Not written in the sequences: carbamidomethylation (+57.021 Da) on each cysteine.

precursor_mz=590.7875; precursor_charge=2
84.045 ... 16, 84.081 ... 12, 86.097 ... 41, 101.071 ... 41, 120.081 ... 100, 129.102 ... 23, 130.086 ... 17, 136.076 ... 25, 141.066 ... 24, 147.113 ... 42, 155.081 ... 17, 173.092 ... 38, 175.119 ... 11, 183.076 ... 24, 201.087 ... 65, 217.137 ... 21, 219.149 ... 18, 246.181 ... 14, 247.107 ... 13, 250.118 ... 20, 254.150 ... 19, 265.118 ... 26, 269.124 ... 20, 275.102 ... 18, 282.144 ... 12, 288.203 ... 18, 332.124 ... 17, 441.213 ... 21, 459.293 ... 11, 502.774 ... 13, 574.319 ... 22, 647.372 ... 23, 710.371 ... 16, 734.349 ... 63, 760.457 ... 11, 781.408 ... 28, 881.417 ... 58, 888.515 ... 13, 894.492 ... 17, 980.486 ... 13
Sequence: EAVFCDNVVK (confidence 0.99)
Mods: only the fixed ones | Elemental formula: C51H81N13O17S | Intensity explained: 54% | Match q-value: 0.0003 | Species: Porites lobata | Measured neutral mass: 1179.560 Da | Residues the ladder does not order: E1-A2, N7-V8
Peak identities: {"147.11": "y1", "246.18": "y2", "459.29": "y4", "574.32": "y5", "734.35": "y6", "881.42": "y7", "441.21": "y7++", "980.49": "y8", "201.09": "b2", "129.10": "y1-H2O", "130.09": "y1-NH3", "183.08": "b2-H2O", "282.14": "b3-H2O", "173.09": "a2", "84.05": "E-H2O immonium", "84.08": "K-NH3 immonium", "120.08": "F immonium"}

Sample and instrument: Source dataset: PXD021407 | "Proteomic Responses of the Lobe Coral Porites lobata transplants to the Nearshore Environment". The material is from Porites lobata. Coral host S9 fraction in 6 M urea, centrifuged to remove zooxanthellae; reduced, alkylated, trypsin-digested; nanoLC C18 (5-35% acetonitrile, 90 min) on Q Exactive, top-20 DDA, triplicate injections, QC every 5th injection. The sample: material: coral fragment; extract: host S9 post-mitochondrial protein fraction, tryptic digest. Digestion was done with trypsin. Fragmentation by HCD; spectra measured on Q Exactive.